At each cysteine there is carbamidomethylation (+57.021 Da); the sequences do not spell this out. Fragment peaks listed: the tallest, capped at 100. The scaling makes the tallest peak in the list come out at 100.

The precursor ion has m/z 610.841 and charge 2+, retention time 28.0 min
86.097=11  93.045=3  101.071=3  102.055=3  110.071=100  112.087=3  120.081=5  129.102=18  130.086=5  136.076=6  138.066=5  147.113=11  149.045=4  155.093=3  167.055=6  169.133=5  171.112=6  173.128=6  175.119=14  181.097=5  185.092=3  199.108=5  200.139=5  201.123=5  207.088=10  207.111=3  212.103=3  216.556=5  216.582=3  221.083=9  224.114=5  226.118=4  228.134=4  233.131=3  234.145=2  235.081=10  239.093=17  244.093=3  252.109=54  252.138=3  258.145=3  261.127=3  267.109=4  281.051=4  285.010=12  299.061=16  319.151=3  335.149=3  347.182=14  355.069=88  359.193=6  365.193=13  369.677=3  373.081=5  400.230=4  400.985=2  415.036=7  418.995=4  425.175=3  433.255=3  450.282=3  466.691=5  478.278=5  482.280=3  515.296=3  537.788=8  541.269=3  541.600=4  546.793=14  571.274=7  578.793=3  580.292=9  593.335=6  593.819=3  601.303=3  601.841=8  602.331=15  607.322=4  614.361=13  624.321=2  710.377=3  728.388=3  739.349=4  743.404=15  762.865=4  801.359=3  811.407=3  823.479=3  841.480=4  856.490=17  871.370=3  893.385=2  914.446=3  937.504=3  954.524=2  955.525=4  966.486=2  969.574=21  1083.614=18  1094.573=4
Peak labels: y1 +K at 147.113; y3 +PD at 359.193; y4 +R at 515.296; y5 +V at 614.361; y6 +E at 743.404; y7 +I at 856.490; y8 +L at 969.574; y9 +N at 1083.614; b2 +HN at 252.109; b3 +L at 365.193; b4 +I at 478.278; b5 +E at 607.322; b9 2+ at 537.788; y1-H2O at 129.102; y1-NH3 at 130.086; b2-NH3 at 235.081; b3-H2O at 347.182; a2 at 224.114; a4 at 450.282; parent-H2O 2+ at 601.841; parent-NH3 2+ at 602.331; int. NL-CO at 200.139; int. NL at 228.134; imm L/I at 86.097; imm E at 102.055; imm H at 110.071; imm R-NH3 at 112.087
Peptide: HNLIEVRPDK [0.99]
PTMs: none | Elemental formula: C53H89N17O16 | Monoisotopic mass: 1219.6673 Da | Bonds covered: 8 of 9 | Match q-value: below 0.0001 | Source protein: Sulfide:quinone oxidoreductase, mitochondrial (Sqor, Q9R112) | Measured neutral mass: 1219.667 Da

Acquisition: The specimen is from Mus musculus. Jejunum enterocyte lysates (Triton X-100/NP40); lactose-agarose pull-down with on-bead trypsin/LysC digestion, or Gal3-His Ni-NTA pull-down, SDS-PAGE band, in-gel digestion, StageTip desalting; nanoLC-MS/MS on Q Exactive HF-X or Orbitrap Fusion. Sample details: strain: C57BL/6; material: jejunum enterocytes. The proteins were cleaved with trypsin. Dissociation method: HCD.